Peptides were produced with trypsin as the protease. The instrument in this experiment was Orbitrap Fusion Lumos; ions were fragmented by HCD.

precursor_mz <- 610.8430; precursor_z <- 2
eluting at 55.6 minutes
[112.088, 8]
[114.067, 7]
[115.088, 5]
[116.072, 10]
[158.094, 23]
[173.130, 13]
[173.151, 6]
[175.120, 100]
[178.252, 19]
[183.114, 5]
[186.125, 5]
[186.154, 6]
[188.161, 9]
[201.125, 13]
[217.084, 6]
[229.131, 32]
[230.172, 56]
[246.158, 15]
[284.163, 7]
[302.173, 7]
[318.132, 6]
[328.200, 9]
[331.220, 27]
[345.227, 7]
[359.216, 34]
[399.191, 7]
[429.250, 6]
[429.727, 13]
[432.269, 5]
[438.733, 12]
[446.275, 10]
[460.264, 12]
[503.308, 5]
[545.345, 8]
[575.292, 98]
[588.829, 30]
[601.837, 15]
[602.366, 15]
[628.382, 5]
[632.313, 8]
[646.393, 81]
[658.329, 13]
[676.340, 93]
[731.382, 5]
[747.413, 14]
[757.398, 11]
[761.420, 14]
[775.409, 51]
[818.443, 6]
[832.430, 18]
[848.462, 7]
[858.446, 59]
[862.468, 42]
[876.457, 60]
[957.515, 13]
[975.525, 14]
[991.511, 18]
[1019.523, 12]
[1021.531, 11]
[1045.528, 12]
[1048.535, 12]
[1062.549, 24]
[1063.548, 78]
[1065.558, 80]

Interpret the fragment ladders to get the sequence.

Since the precursor at m/z 610.8430 has charge 2+, its neutral mass is 1219.671 Da.

y series, C-terminal end first, starting from the mass of water plus a proton (19.018):
y1 175.120: +156.102 = R
y2 246.158: +71.038 = A
y3 345.227: +99.069 = V
y4 446.275: +101.048 = T
y5 545.345: +99.070 = V
y6 646.393: +101.048 = T
y7 761.420: +115.027 = D
y8 862.468: +101.048 = T
Subtract the last y ion from the whole peptide (MH+): 358.21 = E with the terminal +229.16

b-ion series, N-terminus onward, starting at 1.007 (a proton):
b1 359.216: +358.209 = E with the terminal +229.16
b2 460.264: +101.048 = T
b3 575.292: +115.028 = D
b4 676.340: +101.048 = T
b5 775.409: +99.069 = V
b6 876.457: +101.048 = T
b7 975.525: +99.068 = V
What remains between the final b ion and the whole peptide (MH+, less water)? 227.14 = possibly A + R, or L/I + N, or Q + V

The matched sequence, [TMT6plex]-ETDTVTVAR, has a theoretical mass of 1219.661 Da.

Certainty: high
Peaks accounted for:
175.120 → y1
246.158 → y2
345.227 → y3
446.275 → y4
545.345 → y5
646.393 → y6
761.420 → y7
862.468 → y8
359.216 → b1
460.264 → b2
575.292 → b3
676.340 → b4
775.409 → b5
876.457 → b6
975.525 → b7
158.094 → y1-NH3
229.131 → y2-NH3
328.200 → y3-NH3
429.250 → y4-NH3
628.382 → y6-H2O
658.329 → b4-H2O
757.398 → b5-H2O
858.446 → b6-H2O
957.515 → b7-H2O
331.220 → a1
432.269 → a2
747.413 → a5
848.462 → a6
601.837 → p-H2O^2
173.130 → internal-TV-CO
183.114 → internal-TV-H2O
201.125 → internal-TV
217.084 → internal-TD
284.163 → internal-TVT-H2O
302.173 → internal-TVT
318.132 → internal-TDT
112.088 → R-NH3 immonium
230.172 → cleaved tag